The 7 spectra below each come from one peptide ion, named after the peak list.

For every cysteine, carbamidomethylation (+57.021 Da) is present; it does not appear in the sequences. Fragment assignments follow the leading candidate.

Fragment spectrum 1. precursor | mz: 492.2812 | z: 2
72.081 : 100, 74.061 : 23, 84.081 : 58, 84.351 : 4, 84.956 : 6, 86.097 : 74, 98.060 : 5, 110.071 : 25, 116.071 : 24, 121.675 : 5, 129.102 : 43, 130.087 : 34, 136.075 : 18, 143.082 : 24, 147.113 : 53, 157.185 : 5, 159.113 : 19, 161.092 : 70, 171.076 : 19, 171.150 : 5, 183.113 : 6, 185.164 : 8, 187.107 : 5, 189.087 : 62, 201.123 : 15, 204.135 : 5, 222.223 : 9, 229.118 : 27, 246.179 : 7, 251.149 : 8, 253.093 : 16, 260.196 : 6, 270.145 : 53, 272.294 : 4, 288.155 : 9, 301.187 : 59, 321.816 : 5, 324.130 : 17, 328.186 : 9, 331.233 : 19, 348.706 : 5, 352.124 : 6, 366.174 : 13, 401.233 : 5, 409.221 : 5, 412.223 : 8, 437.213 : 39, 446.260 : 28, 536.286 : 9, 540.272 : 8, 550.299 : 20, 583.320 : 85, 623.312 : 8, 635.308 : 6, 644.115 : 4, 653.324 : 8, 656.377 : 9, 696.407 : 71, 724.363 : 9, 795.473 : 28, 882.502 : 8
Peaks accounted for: 147.113 -> y1; 260.196 -> y2; 331.233 -> y3; 446.260 -> y4; 583.320 -> y5; 696.407 -> y6; 348.706 -> y6^2; 795.473 -> y7; 882.502 -> y8; 189.087 -> b2; 288.155 -> b3; 653.324 -> b6; 724.363 -> b7; 129.102 -> y1-H2O; 130.087 -> y1-NH3; 171.076 -> b2-H2O; 270.145 -> b3-H2O; 74.061 -> a1; 161.092 -> a2; 159.113 -> int(SV-CO); 187.107 -> int(SV); 251.149 -> int(LH); 253.093 -> int(HD); 324.130 -> int(HDA); 366.174 -> int(LHD); 437.213 -> int(LHDA); 72.081 -> imm(V); 84.081 -> imm(K-NH3); 86.097 -> imm(L/I); 110.071 -> imm(H)
Hits: {"TSVLHDALK": "99%"}

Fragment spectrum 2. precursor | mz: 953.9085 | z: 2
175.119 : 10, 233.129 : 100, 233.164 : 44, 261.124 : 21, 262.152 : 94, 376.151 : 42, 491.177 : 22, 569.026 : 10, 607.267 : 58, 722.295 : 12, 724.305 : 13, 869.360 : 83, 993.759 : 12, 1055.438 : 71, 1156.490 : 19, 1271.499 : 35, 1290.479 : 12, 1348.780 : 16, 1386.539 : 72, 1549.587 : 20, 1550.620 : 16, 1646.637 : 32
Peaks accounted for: 175.119 -> y1; 262.152 -> y2; 607.267 -> y5; 722.295 -> y6; 869.360 -> y7; 1055.438 -> y8; 1156.490 -> y9; 1271.499 -> y10; 1386.539 -> y11; 1549.587 -> y12; 1646.637 -> y13; 233.164 -> a2; 233.129 -> int(PY-CO); 261.124 -> int(PY); 376.151 -> int(PYD); 491.177 -> int(PYDD)
Hits: {"FLPYDDTWFDTEDSR": "99%"}

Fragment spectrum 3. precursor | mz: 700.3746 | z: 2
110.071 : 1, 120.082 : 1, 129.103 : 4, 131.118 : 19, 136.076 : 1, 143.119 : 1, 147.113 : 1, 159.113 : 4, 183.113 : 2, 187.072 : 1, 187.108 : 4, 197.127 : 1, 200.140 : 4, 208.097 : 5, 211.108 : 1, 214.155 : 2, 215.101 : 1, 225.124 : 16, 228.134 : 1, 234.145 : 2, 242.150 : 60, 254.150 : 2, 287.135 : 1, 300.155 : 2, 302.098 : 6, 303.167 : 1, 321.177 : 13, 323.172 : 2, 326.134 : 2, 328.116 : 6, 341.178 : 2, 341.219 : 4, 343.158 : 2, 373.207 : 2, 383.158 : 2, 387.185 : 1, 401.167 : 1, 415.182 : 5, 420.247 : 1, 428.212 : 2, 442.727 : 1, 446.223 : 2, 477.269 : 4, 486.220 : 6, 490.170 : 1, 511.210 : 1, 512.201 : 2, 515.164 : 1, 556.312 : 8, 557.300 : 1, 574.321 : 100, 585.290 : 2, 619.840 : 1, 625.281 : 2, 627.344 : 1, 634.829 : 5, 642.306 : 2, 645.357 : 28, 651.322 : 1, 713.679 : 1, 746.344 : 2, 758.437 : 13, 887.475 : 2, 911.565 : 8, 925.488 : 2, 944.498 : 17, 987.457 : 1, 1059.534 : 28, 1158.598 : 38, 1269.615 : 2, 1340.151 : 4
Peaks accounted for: 147.113 -> y1; 234.145 -> y2; 321.177 -> y3; 420.247 -> y4; 477.269 -> y5; 574.321 -> y6; 645.357 -> y7; 758.437 -> y8; 887.475 -> y9; 944.498 -> y10; 1059.534 -> y11; 1158.598 -> y12; 242.150 -> b2; 341.219 -> b3; 642.306 -> b6; 129.103 -> y1-H2O; 303.167 -> y3-H2O; 556.312 -> y6-H2O; 557.300 -> y6-NH3; 627.344 -> y7-H2O; 1269.615 -> y13-NH3; 634.829 -> y13-H2O^2; 225.124 -> b2-NH3; 625.281 -> b6-NH3; 214.155 -> a2; 159.113 -> int(VS-CO); 187.072 -> int(GE); 187.108 -> int(VS); 200.140 -> int(QV-CO); 215.101 -> int(VD); 228.134 -> int(QV); 254.150 -> int(PGV); 300.155 -> int(GEL); 302.098 -> int(DGE); 401.167 -> int(VDGE); 415.182 -> int(DGEL); 428.212 -> int(PGVSS)
Hits: {"IQVDGELAPGVSSK": "99%"}

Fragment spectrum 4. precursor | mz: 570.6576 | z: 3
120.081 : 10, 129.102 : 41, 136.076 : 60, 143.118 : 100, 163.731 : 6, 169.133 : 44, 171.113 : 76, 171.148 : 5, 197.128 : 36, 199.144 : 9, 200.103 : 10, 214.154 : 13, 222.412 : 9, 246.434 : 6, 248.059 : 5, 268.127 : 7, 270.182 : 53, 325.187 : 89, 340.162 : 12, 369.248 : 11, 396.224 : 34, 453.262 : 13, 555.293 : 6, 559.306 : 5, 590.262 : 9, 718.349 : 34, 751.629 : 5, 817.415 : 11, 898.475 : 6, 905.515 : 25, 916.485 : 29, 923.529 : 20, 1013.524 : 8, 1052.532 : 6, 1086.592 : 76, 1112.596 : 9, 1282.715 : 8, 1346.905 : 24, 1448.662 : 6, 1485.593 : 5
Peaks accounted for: 171.113 -> b2; 270.182 -> b3; 369.248 -> b4; 923.529 -> b9; 1086.592 -> b10; 1282.715 -> b12; 905.515 -> b9-H2O; 453.262 -> b9-H2O^2; 143.118 -> a2; 169.133 -> int(PV-CO); 171.148 -> int(VV-CO); 197.128 -> int(PV); 199.144 -> int(VV); 200.103 -> int(QA); 325.187 -> int(PVQ); 340.162 -> int(PNQ); 396.224 -> int(PVQA); 136.076 -> imm(Y)
Hits: {"AVVVKPNQSYPVQALP": "90%"}

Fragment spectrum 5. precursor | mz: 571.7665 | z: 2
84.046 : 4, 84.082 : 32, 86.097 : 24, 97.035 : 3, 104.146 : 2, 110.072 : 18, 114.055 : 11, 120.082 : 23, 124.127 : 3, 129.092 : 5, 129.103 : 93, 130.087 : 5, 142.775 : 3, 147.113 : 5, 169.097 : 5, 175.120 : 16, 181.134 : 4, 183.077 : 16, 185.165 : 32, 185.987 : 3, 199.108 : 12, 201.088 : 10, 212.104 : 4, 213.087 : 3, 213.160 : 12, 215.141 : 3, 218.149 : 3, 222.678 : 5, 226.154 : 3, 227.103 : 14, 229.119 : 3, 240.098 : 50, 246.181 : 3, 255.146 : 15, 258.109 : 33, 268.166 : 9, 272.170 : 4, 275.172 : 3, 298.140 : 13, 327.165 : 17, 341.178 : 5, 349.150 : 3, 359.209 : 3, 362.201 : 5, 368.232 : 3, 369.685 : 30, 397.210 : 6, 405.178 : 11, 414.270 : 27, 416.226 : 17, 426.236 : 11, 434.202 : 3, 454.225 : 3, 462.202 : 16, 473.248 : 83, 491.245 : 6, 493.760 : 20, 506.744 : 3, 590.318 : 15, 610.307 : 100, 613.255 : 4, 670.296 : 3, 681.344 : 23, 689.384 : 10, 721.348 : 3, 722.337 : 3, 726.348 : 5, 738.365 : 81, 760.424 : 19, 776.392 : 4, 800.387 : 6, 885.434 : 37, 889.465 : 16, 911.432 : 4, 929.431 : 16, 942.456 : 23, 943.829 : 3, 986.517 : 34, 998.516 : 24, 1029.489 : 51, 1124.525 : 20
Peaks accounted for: 175.120 -> y1; 359.209 -> y3; 416.226 -> y4; 473.248 -> y5; 610.307 -> y6; 681.344 -> y7; 341.178 -> y7^2; 738.365 -> y8; 369.685 -> y8^2; 885.434 -> y9; 942.456 -> y10; 1029.489 -> y11; 114.055 -> b1; 201.088 -> b2; 258.109 -> b3; 405.178 -> b4; 462.202 -> b5; 670.296 -> b7; 183.077 -> b2-H2O; 240.098 -> b3-H2O; 434.202 -> a5; 212.104 -> int(GGP); 349.150 -> int(SGFG); 110.072 -> imm(H); 120.082 -> imm(F)
Hits: {"[+42.0106]-ASGFGAHGGPSR": "90%"}

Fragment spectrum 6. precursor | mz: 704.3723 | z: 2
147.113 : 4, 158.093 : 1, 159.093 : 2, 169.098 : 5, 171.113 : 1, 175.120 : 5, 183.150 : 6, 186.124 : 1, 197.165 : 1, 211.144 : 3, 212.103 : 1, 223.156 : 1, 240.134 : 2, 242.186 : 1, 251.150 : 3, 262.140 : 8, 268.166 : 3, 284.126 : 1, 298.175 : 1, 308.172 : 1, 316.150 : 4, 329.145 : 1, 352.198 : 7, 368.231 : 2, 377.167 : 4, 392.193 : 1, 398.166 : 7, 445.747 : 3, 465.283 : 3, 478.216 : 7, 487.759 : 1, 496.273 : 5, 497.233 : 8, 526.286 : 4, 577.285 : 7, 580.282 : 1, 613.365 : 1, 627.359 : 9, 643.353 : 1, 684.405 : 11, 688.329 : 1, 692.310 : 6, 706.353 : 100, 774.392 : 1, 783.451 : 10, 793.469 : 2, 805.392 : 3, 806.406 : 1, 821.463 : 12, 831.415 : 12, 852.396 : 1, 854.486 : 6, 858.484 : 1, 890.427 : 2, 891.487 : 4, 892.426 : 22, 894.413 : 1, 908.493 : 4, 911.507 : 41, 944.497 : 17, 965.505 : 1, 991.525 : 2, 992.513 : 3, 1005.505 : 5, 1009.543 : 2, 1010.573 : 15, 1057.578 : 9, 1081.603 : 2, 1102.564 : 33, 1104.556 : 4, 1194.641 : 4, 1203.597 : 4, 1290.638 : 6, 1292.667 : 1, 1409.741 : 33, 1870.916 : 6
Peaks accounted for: 175.120 -> y1; 627.359 -> y7; 783.451 -> y9; 854.486 -> y10; 911.507 -> y11; 1010.573 -> y12; 1081.603 -> y13; 398.166 -> b5; 497.233 -> b6; 158.093 -> y1-NH3; 368.231 -> y3-NH3; 268.166 -> int(PAV); 284.126 -> int(DPA)
Hits: {"GGDPAVGAGVGGAGPIR": "90%"}

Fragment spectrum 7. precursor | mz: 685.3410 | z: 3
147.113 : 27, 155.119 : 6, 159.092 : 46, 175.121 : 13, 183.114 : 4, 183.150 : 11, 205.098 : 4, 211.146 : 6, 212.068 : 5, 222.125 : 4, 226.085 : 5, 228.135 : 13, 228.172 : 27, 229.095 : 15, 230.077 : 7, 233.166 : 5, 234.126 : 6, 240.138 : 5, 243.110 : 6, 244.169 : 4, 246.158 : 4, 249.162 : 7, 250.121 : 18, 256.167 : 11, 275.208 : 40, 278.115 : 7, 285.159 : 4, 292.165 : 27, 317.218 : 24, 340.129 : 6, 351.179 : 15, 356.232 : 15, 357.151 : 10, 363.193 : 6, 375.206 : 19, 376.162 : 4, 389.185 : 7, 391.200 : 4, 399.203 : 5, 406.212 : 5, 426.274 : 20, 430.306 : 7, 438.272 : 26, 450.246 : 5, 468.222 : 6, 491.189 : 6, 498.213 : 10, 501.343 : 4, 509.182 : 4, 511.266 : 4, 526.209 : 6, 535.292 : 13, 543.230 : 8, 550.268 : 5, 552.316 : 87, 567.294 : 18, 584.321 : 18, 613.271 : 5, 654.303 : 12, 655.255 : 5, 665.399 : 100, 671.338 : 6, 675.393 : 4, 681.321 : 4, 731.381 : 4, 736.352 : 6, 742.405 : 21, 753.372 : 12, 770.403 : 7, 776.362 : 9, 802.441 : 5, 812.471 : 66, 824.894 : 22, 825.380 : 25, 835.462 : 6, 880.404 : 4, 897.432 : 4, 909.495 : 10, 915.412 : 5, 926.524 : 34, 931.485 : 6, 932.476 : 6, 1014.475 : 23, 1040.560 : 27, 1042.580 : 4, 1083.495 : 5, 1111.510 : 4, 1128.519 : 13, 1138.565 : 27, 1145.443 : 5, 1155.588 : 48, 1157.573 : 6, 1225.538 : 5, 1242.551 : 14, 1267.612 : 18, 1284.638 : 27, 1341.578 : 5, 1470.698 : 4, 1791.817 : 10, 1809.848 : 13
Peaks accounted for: 147.113 -> y1; 275.208 -> y2; 438.272 -> y3; 552.316 -> y4; 665.399 -> y5; 812.471 -> y6; 926.524 -> y7; 1040.560 -> y8; 1155.588 -> y9; 1284.638 -> y10; 1470.698 -> y11; 228.172 -> b2; 356.232 -> b3; 584.321 -> b5; 770.403 -> b6; 1014.475 -> b8; 1128.519 -> b9; 1242.551 -> b10; 535.292 -> y4-NH3; 909.495 -> y7-NH3; 1138.565 -> y9-NH3; 1267.612 -> y10-NH3; 1809.848 -> y14-NH3; 211.146 -> b2-NH3; 567.294 -> b5-NH3; 753.372 -> b6-NH3; 1225.538 -> b10-NH3; 613.271 -> b10-NH3^2; 742.405 -> a6; 228.135 -> int(IN); 229.095 -> int(NN); 230.077 -> int(DN); 243.110 -> int(QN); 250.121 -> int(NY-CO); 278.115 -> int(NY); 292.165 -> int(YK); 357.151 -> int(QNN); 375.206 -> int(NFI); 376.162 -> int(NNF); 391.200 -> int(INY); 406.212 -> int(NYK); 491.189 -> int(DNNF); 159.092 -> imm(W)
Hits: {"VKQNNWEDNNFINYKK": "99%"}

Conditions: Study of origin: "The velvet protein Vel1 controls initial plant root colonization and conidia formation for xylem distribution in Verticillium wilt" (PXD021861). In terms of species, the sample is from Verticillium dahliae JR2. Protease: trypsin. Source instrument: Q Exactive HF. Where isotope peaks gave a fragment's charge, it was converted to its singly charged m/z.